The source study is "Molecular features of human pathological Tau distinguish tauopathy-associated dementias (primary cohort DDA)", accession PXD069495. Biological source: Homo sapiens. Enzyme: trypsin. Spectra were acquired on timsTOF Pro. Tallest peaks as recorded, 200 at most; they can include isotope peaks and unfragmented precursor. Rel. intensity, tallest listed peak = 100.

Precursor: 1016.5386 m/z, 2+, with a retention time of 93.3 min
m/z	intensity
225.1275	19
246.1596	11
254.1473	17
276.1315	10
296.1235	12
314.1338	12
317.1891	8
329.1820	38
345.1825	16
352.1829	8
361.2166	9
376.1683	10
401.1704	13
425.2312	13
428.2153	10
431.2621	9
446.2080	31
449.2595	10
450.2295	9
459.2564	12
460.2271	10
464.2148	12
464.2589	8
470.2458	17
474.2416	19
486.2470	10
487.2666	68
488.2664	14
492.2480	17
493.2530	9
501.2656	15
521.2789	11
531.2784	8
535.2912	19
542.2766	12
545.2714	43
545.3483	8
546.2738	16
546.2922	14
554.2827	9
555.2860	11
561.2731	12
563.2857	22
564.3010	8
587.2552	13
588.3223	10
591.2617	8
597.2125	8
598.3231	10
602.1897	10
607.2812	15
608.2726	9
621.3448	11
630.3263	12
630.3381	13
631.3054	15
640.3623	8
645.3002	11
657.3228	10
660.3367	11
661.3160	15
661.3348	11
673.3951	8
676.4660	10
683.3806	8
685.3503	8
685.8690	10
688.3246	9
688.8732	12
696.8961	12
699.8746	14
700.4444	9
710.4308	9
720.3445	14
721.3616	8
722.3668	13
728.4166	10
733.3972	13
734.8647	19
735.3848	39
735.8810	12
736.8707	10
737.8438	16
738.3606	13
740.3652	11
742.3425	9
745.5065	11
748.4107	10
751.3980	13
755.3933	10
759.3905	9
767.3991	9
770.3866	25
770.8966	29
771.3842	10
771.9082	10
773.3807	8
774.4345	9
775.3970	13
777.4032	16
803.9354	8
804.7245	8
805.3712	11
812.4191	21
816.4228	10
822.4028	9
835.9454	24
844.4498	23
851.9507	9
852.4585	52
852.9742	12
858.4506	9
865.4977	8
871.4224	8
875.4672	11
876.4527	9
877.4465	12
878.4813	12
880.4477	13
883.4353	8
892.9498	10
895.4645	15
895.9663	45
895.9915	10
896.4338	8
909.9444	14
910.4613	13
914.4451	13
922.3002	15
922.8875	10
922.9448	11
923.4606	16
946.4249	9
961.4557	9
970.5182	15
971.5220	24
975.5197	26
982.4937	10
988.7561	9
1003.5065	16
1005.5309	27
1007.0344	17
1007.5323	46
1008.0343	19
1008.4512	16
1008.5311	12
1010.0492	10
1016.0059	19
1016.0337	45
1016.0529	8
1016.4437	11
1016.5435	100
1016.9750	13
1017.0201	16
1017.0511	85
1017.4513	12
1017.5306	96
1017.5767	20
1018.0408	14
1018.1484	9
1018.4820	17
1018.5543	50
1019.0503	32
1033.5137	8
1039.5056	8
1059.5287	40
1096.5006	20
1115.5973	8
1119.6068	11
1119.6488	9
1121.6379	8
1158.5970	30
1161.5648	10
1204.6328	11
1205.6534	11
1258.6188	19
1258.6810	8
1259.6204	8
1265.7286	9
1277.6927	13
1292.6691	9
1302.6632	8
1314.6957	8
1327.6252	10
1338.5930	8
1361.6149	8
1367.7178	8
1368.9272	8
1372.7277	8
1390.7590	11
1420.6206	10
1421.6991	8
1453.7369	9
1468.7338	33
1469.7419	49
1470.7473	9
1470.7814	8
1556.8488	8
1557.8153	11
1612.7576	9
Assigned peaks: no assignments
Top candidate: not identified